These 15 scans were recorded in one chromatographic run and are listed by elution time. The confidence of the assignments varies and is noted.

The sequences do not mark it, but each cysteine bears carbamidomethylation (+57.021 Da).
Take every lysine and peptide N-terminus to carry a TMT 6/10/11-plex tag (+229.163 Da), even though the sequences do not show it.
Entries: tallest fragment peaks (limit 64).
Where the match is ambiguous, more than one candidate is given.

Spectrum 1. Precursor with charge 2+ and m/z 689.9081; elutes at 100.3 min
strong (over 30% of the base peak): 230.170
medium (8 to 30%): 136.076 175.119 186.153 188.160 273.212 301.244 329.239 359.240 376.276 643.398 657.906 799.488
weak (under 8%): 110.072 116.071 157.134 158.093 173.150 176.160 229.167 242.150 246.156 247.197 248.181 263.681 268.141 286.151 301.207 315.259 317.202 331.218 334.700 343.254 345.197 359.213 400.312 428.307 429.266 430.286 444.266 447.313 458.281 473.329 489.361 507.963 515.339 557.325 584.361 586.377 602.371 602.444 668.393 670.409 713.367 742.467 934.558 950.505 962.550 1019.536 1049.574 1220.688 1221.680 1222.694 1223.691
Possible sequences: {"VVSAGVGYIQR via the M+1 peak": "99%"}
Fragment matches: intact tag = 230.170; y1+ = 175.119; b1+ = 329.239; a1+ = 301.244; Y immonium = 136.076; b5+ = 643.398; b7+ = 799.488; b2+ = 428.307; y1-NH3+ = 158.093; y10+ = 1049.574; b3+ = 515.339; y9+ = 950.505; y2-NH3+ = 286.151; b6+ = 742.467; b8+ = 962.550; a8+ = 934.558; b4+ = 586.377; a2+ = 400.312

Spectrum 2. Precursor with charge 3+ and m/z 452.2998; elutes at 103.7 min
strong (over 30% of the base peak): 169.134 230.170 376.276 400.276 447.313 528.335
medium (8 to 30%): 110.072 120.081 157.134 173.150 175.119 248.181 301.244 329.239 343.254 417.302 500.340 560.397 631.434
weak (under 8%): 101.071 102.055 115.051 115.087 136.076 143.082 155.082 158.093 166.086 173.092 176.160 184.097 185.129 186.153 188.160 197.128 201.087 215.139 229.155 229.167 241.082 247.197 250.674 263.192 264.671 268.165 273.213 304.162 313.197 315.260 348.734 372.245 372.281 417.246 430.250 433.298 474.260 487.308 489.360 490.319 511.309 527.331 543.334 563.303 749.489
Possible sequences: {"VAQPVALAK": "99%"}
Fragment matches: b3+ = 528.335; intact tag = 230.170; y1+ = 376.276; y2+ = 447.313; internal PV-CO = 169.134; b2+ = 400.276; b1+ = 329.239; y4+ = 631.434; y3+ = 560.397; internal AL-CO = 157.134; a3+ = 500.340; a1+ = 301.244; internal PVA = 268.165; internal PV = 197.128; Q immonium = 101.071; b3-NH3+ = 511.309; internal AL = 185.129; a2+ = 372.281

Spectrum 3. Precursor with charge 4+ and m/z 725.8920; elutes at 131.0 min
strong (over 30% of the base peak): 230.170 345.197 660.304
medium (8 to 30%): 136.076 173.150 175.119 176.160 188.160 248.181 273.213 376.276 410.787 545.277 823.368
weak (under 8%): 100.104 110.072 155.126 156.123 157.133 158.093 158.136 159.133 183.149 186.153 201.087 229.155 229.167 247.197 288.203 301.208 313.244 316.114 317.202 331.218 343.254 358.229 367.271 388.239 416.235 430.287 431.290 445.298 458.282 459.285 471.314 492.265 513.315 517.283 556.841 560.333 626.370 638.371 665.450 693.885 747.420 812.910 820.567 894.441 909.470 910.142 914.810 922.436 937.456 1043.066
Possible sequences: {"DAEDYVSKEEYYESKK via the M+1 peak": "99%"}
Fragment matches: intact tag = 230.170; b1+ = 345.197; b4+ = 660.304; y1+ = 376.276; Y immonium = 136.076; y3++ = 410.787; b5+ = 823.368; b3+ = 545.277; b6+ = 922.436; b2+ = 416.235; a2+ = 388.239; y6++ = 638.371; y3+ = 820.567; y12+++ = 747.420; b10++ = 812.910; a3+ = 517.283; y5++ = 556.841; y2++ = 367.271; internal SK = 445.298; b11++ = 894.441; y7-H2O++ = 693.885; internal AE = 201.087; internal AED = 316.114

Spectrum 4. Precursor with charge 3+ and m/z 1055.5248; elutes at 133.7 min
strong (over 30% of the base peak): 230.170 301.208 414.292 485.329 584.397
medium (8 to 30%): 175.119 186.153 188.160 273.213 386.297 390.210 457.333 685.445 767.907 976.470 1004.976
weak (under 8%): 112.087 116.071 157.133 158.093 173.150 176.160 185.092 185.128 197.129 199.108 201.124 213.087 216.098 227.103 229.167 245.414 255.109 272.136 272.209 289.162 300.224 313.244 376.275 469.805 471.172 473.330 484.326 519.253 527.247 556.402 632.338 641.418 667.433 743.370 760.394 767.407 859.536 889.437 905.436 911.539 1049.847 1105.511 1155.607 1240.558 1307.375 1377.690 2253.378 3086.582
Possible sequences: {"ALAVTPEEDAECDKAESEQLETNR via the M+1 peak": "99%"}
Fragment matches: intact tag = 230.170; b3+ = 485.329; b1+ = 301.208; b2+ = 414.292; b4+ = 584.397; a1+ = 273.213; b5+ = 685.445; y1+ = 175.119; a2+ = 386.297; y3+ = 390.210; y15++ = 1004.976; a3+ = 457.333; y8+ = 976.470; y11++ iso1 = 767.907; internal PE = 227.103; a4+ = 556.402; y11++ = 767.407; internal PEED = 471.172; b9+ = 1155.607; y2-NH3+ = 272.136; y1-NH3+ = 158.093; y4+ = 519.253; y9+ = 1105.511; y6+ = 760.394; y7+ = 889.437; internal TP = 199.108; b5-H2O+ = 667.433; y5+ = 632.338; internal LA = 185.128; y2+ = 289.162; R-NH3 immonium = 112.087; internal LA-CO = 157.133; b7+ = 911.539; internal TN = 216.098; y6-NH3+ = 743.370; internal VT = 201.124

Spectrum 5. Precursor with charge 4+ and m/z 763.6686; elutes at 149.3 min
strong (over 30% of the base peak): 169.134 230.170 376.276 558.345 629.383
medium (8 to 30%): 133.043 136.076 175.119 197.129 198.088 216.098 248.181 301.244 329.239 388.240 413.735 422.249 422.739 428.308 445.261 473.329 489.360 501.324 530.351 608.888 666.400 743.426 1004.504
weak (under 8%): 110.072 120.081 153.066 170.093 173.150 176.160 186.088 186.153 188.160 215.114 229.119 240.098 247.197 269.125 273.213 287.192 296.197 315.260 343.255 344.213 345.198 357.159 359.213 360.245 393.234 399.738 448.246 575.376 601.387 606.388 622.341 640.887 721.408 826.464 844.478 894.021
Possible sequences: {"GTGLANTCPVVEQVDGM[+15.9949]KTEIK via the M+1 peak": "98%"}
Fragment matches: intact tag = 230.170; b4+ = 558.345; b5+ = 629.383; y1+ = 376.276; y7-CH4SO++ = 608.888; b2+ = 388.240; b3+ = 445.261; b6+ = 743.426; y2+ = 489.360; a4+ = 530.351; C(cam) immonium = 133.043; b8+ = 1004.504; y7++ = 640.887; b1+ = 287.192; b7+ = 844.478; internal PVV = 296.197; internal CPV = 357.159; a5+ = 601.387; a2+ = 360.245; b7-H2O+ = 826.464

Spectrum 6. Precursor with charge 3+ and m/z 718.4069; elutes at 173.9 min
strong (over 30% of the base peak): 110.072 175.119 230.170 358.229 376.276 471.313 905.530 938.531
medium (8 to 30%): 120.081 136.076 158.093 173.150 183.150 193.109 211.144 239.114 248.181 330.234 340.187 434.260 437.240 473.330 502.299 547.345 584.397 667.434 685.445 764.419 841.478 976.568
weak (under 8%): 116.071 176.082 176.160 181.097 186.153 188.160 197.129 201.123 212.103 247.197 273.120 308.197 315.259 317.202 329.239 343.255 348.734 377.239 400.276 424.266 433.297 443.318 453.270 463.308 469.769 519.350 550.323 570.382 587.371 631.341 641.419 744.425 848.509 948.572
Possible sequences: {"QLLTYGAHTPPLELVDR via the M+1 peak": "99%"}
Fragment matches: intact tag = 230.170; H immonium = 110.072; y1+ = 175.119; b1+ = 358.229; b6+ = 905.530; b2+ = 471.313; y8+ = 938.531; b3+ = 584.397; Y immonium = 136.076; b4+ = 685.445; b7+ = 976.568; y7+ = 841.478; y4+ = 502.299; b4-H2O+ = 667.434; internal PL-CO = 183.150; internal PPLE = 437.240; internal HT = 239.114; a1+ = 330.234; internal PLE = 340.187; y1-NH3+ = 158.093; internal PL = 211.144; y8++ = 469.769; a7+ = 948.572; internal PLEL = 453.270; y5+ = 631.341; a2+ = 443.318; internal PPLEL = 550.323; internal PPL = 308.197; y6+ = 744.425; b5+ = 848.509; y2-NH3+ = 273.120

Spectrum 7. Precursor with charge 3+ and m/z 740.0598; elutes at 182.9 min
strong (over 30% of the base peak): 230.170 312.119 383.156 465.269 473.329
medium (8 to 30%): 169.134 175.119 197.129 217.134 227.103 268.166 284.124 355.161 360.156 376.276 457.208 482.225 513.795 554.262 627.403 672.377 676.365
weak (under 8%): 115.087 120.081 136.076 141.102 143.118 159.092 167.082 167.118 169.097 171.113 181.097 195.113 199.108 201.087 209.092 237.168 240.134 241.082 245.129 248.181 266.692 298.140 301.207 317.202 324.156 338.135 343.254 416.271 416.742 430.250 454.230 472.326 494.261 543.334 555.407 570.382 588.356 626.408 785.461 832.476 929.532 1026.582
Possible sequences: {"AELELAAADEPAAVAVYER via the M+1 peak": "25%", "LSASPSWLDFTSTRAHGR": "15%"}
Another sequence also explains some of the peaks.
Fragment matches, taking the likeliest candidate: intact tag = 230.170; b4+ = 672.377; y1+ = 175.119; b5+ = 785.461; Y immonium = 136.076; b3+ = 543.334; b1+ = 301.207; b2+ = 430.250

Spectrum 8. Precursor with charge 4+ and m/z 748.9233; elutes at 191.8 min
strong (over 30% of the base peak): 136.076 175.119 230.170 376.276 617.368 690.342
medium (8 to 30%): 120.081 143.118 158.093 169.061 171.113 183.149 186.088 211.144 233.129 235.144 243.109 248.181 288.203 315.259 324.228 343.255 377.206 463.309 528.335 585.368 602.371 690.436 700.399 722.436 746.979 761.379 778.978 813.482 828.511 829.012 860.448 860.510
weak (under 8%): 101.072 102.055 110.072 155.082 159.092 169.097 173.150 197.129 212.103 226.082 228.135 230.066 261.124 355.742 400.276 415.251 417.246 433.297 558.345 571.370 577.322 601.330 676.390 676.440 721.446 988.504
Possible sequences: {"M[+15.9949]LSVAEKPILYVGQGAVAGSEELR via the M+1 peak": "99%"}
Fragment matches: intact tag = 230.170; b7++ = 617.368; Y immonium = 136.076; y1+ = 175.119; y6+ = 690.342; y2+ = 288.203; y7+ = 761.379; b10++ = 778.978; b11++ = 860.510; b9++ = 722.436; y1-NH3+ = 158.093; internal GQG = 243.109; y8+ = 860.448; internal PIL = 324.228; b1+ = 377.206; y10+ = 988.504; y3+ = 417.246; internal GAV = 228.135; internal AEK = 558.345; b3+ = 577.322; E immonium = 102.055; b4+ = 676.390; Q immonium = 101.072

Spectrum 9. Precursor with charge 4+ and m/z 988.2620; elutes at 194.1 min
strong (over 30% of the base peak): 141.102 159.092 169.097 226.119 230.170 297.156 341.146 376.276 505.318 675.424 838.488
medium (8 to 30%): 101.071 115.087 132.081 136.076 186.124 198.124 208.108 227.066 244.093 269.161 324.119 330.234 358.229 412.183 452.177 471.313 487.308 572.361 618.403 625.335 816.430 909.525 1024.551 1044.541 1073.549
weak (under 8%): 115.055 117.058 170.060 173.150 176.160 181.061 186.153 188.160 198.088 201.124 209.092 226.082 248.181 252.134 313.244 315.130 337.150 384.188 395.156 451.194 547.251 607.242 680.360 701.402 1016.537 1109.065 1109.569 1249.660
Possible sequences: {"QLTEDLDGASGLKEDDAWPAQPQDAYGLEK via the M+2 peak": "99%"}
Fragment matches: y1+ = 376.276; y4+ = 675.424; y2+ = 505.318; intact tag = 230.170; internal PAQ = 297.156; W immonium = 159.092; internal PQD = 341.146; internal PA = 169.097; internal QP = 226.119; internal PA-CO = 141.102; y5+ = 838.488; b1+ = 358.229; y3+ = 618.403; internal PQDA = 412.183; b5+ = 816.430; Y immonium = 136.076; y6+ = 909.525; Q immonium = 101.071; b2+ = 471.313; b7+ = 1044.541; internal QD = 244.093; internal QP-CO = 198.124; y7+ = 1024.551; y9++ = 625.335; b16++ = 1073.549; y2-H2O+ = 487.308; b3+ = 572.361; a1+ = 330.234; b17++ iso1 = 1109.569; y9+ = 1249.660; internal QDA = 315.130; b4+ = 701.402; y10-H2O++ = 680.360; b17++ = 1109.065

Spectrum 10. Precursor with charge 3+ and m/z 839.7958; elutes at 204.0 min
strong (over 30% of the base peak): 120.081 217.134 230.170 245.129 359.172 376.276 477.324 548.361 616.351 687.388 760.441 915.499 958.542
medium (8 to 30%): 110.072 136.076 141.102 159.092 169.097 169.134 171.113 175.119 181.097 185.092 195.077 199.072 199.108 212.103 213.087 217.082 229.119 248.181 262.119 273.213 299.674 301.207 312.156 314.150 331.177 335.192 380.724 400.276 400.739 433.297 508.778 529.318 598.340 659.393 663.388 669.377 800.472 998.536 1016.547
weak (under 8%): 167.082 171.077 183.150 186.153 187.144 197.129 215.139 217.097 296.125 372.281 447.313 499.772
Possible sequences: {"AVESAIDTLAPFNPTPDATK via the M+1 peak": "99%"}
Fragment matches: internal PF-CO = 217.134; intact tag = 230.170; b5+ = 687.388; y3+ = 548.361; y1+ = 376.276; internal PF = 245.129; internal PFN = 359.172; y5+ = 760.441; F immonium = 120.081; b4+ = 616.351; b7+ = 915.499; y2+ = 477.324; y7+ = 958.542; internal PD = 213.087; b3+ = 529.318; b8-H2O+ = 998.536; b1+ = 301.207; b2+ = 400.276; b6+ = 800.472; y5++ = 380.724; internal NP = 212.103; b4-H2O+ = 598.340; internal PD-CO = 185.092; internal ES-H2O = 199.072; internal PT-CO = 171.113; b5-H2O+ = 669.377; internal PT-H2O = 181.097; internal ES = 217.082; internal VE = 229.119; internal PT = 199.108; y4+ = 663.388; internal FN = 262.119; internal AP = 169.097; b8+ = 1016.547; a5+ = 659.393; a1+ = 273.213; internal AP-CO = 141.102; internal TL-H2O = 197.129; internal TL-CO = 187.144; a2+ = 372.281; internal TL = 215.139

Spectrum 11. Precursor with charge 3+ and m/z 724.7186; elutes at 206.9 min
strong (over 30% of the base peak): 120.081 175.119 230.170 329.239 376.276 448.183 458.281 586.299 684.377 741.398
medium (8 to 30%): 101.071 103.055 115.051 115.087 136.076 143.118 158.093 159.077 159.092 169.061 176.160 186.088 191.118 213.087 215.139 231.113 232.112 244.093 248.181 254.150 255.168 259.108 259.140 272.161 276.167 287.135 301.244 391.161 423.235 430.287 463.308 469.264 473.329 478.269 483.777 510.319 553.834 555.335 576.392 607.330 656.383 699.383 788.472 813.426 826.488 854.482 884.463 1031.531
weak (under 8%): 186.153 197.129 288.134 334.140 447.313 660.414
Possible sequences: {"VEPEGLTGQFANLYFTR via the M+1 peak": "99%"}
Fragment matches: b2+ = 458.281; b5+ = 741.398; F immonium = 120.081; intact tag = 230.170; b4+ = 684.377; y1+ = 175.119; b1+ = 329.239; y4+ = 586.299; Y immonium = 136.076; y3+ = 423.235; b6+ = 854.482; internal TG = 159.077; internal GQ = 186.088; y7+ = 884.463; a1+ = 301.244; y2+ = 276.167; y6+ = 813.426; a2+ = 430.287; y5+ = 699.383; a6+ = 826.488; y1-NH3+ = 158.093; y2-NH3+ = 259.140; internal TGQ = 287.135; internal GLT-H2O = 254.150; y8+ = 1031.531; Q immonium = 101.071; a4+ = 656.383; internal LT = 215.139; b3+ = 555.335; internal GLT = 272.161; internal LT-H2O = 197.129

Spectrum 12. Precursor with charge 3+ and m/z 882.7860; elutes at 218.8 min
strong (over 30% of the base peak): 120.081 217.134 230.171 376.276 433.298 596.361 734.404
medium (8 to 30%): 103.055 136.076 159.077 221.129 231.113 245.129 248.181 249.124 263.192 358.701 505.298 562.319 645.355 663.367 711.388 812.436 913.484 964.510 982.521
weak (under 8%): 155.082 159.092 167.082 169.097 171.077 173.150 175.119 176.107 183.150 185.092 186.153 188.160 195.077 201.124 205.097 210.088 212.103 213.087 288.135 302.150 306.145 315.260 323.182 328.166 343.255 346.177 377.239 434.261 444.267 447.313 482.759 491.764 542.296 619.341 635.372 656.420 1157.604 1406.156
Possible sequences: {"FGAGTAFTFGTSNPFTTDYGK via the M+1 peak": "99%"}
Fragment matches: F immonium = 120.081; intact tag = 230.171; y2+ = 433.298; y1+ = 376.276; y3+ = 596.361; internal PF-CO = 217.134; b6+ = 734.404; b5+ = 663.367; internal PF = 245.129; b8-H2O+ = 964.510; internal FT-H2O = 231.113; y4+ = 711.388; internal FT = 249.124; internal FT-CO = 221.129; y6+ = 913.484; Y immonium = 136.076; b8+ = 982.521; y5+ = 812.436; b5-H2O+ = 645.355; b4+ = 562.319; b3+ = 505.298; internal GT = 159.077; a5+ = 635.372; internal PFT-H2O = 328.166; internal FG = 205.097; b1+ = 377.239; internal TFG-H2O = 288.135; internal PFT = 346.177; b2+ = 434.261; y8+ = 1157.604; internal TFG = 306.145; internal NP = 212.103

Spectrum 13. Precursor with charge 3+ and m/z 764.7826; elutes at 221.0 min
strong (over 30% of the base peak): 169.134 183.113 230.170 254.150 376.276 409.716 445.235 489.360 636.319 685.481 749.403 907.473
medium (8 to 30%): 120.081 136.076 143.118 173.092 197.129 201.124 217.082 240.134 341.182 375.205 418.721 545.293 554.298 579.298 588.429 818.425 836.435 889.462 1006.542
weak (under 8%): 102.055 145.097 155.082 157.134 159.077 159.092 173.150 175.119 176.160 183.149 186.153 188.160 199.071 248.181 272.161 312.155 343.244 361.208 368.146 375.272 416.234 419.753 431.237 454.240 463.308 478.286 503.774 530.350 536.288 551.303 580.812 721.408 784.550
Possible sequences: {"EGYGISAVTALSEVPVIK via the M+1 peak": "99%"}
Fragment matches: y4+ = 685.481; y1+ = 376.276; y2+ = 489.360; intact tag = 230.170; b4+ = 636.319; b7+ = 907.473; internal VP-CO = 169.134; internal IS-H2O = 183.113; internal ISA-H2O = 254.150; b5+ = 749.403; internal VP = 197.129; b6-H2O+ = 818.425; b6+ = 836.435; b3+ = 579.298; y3+ = 588.429; Y immonium = 136.076; internal IS = 201.124; b8+ = 1006.542; internal TA = 173.092; b7-H2O+ = 889.462; internal SE = 217.082; y5+ = 784.550; internal TA-CO = 145.097; y4++ = 343.244; a5+ = 721.408; internal SE-H2O = 199.071; internal SA = 159.077; internal ISA = 272.161; b2+ = 416.234; a3+ = 551.303; E immonium = 102.055; internal TA-H2O = 155.082

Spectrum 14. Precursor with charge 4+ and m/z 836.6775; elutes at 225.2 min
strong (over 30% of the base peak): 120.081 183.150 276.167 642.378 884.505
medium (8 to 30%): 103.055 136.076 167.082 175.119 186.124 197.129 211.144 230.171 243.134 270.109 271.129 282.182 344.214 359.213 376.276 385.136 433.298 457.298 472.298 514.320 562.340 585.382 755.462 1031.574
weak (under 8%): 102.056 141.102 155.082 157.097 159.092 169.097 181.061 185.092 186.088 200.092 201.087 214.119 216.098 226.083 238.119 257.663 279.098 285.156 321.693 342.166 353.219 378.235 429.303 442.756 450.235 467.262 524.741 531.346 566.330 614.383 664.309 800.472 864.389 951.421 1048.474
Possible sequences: {"NIGQIEFPLAANVVAENVDAPSAECLDTR via the M+1 peak": "75%", "NIGQIEFPLAANVVAEN[+0.9840]VDAPSAECLDTR": "5%", "NIGQIEFPLAAN[+0.9840]VVAENVDAPSAECLDTR": "5%"}
A deamidated peptide is hard to tell from a heavier isotope of the unmodified one.
Fragment matches, taking the likeliest candidate: F immonium = 120.081; b4+ = 642.378; y2+ = 276.167; b6+ = 884.505; internal PL-CO = 183.150; intact tag = 230.171; internal PL = 211.144; internal PLA = 282.182; b3+ = 514.320; b1+ = 344.214; b2+ = 457.298; b7+ = 1031.574; y1+ = 175.119; internal PS-H2O = 167.082; b5+ = 755.462; internal IE = 243.134; internal NV-CO = 186.124; internal NV = 214.119; internal PS = 185.092; y9+ = 1048.474; internal AE = 201.087; y8+ = 951.421; internal GQ = 186.088; internal PS-CO = 157.097; internal PLAANV = 566.330; E immonium = 102.056; a4+ = 614.383; y7+ = 864.389; y5+ = 664.309; internal PLAAN = 467.262; y9++ = 524.741; internal AP = 169.097; internal AP-CO = 141.102; a2+ = 429.303; internal ANV = 285.156; internal PLAA = 353.219

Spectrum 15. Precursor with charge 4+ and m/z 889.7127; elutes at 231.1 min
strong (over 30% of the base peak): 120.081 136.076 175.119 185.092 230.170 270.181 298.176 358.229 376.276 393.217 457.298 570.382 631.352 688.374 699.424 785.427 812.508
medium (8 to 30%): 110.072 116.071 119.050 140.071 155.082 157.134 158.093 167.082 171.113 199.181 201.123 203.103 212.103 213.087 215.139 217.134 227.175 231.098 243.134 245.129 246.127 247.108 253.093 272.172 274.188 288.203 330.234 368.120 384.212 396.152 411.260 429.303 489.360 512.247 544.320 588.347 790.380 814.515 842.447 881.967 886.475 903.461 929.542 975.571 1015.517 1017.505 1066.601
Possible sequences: {"QVIELYTEDGLDRPFFCILETPGSGNVVR via the M+2 peak": "99%"}
Fragment matches: y8+ = 785.427; y1+ = 175.119; Y immonium = 136.076; b4+ = 699.424; intact tag = 230.170; b5+ = 812.508; b2+ = 457.298; y7+ = 688.374; b1+ = 358.229; F immonium = 120.081; y8++ = 393.217; b3+ = 570.382; y6+ = 631.352; internal IE = 243.134; y9+ = 886.475; internal TE-H2O = 213.087; internal PG = 155.082; y5+ = 544.320; internal IE-CO = 215.139; internal IL-CO = 199.181; internal PF-CO = 217.134; b6+ = 975.571; y1-NH3+ = 158.093; y2+ = 274.188; a1+ = 330.234; internal PF = 245.129; y10+ = 1015.517; y8-H2O++ = 384.212; a2+ = 429.303; internal IL = 227.175; internal TE = 231.098; internal TE-CO = 203.103; internal PGSGNV = 512.247; internal GL = 171.113

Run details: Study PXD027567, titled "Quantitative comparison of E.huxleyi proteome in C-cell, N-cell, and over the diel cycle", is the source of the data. Material from Emiliania huxleyi was analysed. Cells sonicated in SDS buffer, FASP/on-filter tryptic digest, TMT labelling, C18 desalting; nanoLC (EASY-nLC 1000, C18, 4 h gradient) on Q Exactive HF. For digestion, trypsin was used. Acquisition: HCD on Q Exactive HF.